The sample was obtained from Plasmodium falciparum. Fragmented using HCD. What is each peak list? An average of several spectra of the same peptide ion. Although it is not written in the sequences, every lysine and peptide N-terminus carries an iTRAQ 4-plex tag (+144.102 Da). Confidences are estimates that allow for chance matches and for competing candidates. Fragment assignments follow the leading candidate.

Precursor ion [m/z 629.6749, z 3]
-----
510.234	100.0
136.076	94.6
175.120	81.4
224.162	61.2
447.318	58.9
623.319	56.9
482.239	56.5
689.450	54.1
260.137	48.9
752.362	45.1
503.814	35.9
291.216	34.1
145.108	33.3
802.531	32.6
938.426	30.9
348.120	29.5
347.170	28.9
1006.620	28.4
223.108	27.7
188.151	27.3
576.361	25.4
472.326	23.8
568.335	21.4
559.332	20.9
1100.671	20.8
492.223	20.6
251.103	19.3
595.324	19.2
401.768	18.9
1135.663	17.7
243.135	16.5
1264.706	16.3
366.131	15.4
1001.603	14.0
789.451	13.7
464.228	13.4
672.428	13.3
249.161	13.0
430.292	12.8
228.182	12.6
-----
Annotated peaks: 136.076 imm(Y); 145.108 tag ion; 175.120 y1; 223.108 int. SY-28; 224.162 y2^2+; 243.135 int. LE; 251.103 int. SY; 260.137 b1; 347.170 b2; 401.768 y5^2+; 430.292 y2-17; 447.318 y2; 482.239 a3; 492.223 b3-18; 503.814 y7^2+; 510.234 b3; 559.332 y3-17; 568.335 y8^2+; 576.361 y3; 595.324 a4; 623.319 b4; 689.450 y4; 752.362 b5; 802.531 y5; 938.426 b7; 1006.620 y7; 1135.663 y8; 1264.706 y9
Proposed sequence: DSYLEEGFILEKR
Probability: 99%
Modified residues: only the fixed ones; Monoisotopic mass: 1886.0029 Da; Share of listed intensity explained: 82%; Cleavages seen: 12 of 12